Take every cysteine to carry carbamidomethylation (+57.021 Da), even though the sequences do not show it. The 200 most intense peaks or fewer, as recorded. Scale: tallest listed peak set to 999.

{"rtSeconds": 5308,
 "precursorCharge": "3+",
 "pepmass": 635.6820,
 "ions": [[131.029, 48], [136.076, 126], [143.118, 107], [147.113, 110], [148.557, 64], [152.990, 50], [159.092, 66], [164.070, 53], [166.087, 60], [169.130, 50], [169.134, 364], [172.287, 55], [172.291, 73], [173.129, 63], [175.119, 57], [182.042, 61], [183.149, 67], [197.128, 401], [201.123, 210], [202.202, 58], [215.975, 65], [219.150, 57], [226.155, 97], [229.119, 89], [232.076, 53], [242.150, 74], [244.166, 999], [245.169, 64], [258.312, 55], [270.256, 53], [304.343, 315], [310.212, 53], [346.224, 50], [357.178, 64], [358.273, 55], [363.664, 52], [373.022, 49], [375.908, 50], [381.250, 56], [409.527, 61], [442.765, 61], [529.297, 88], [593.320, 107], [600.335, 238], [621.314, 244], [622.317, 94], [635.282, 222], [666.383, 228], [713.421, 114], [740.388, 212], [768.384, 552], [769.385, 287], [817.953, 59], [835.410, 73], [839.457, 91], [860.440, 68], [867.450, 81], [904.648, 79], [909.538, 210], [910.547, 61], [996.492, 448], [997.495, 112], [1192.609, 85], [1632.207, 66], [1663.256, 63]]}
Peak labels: 147.113 -> y1 +K | 244.166 -> y2 +P | 529.297 -> y5 +GLD | 600.335 -> y6 +A | 713.421 -> y7 +I | 909.538 -> y9 +PV | 621.314 -> b5 | 768.384 -> b6 +F | 867.450 -> b7 +V | 996.492 -> b8 +E | 1192.609 -> b10 +PV | 226.155 -> y2-H2O | 593.320 -> a5 | 740.388 -> a6 | 839.457 -> a7 | 169.134 -> internal-PV-CO | 197.128 -> internal-PV | 201.123 -> internal-VE-CO | 229.119 -> internal-VE | 242.150 -> internal-IAG | 310.212 -> internal-PVI | 357.178 -> internal-AGLD | 381.250 -> internal-PVIA | 136.076 -> Y immonium | 245.169 -> y2 isotope | 622.317 -> b5 isotope | 769.385 -> b6 isotope | 910.547 -> y9 isotope | 997.495 -> b8 isotope
Likeliest peptide: RFGPYFVEPVIAGLDPK, firm, 99%
Theoretical neutral mass: 1904.0196 Da
Precursor error: +2.4 ppm
Backbone bonds with an ion: 9 of 16
Measured neutral mass: 1904.024 Da

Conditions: The protease used was trypsin. Measured on Q Exactive.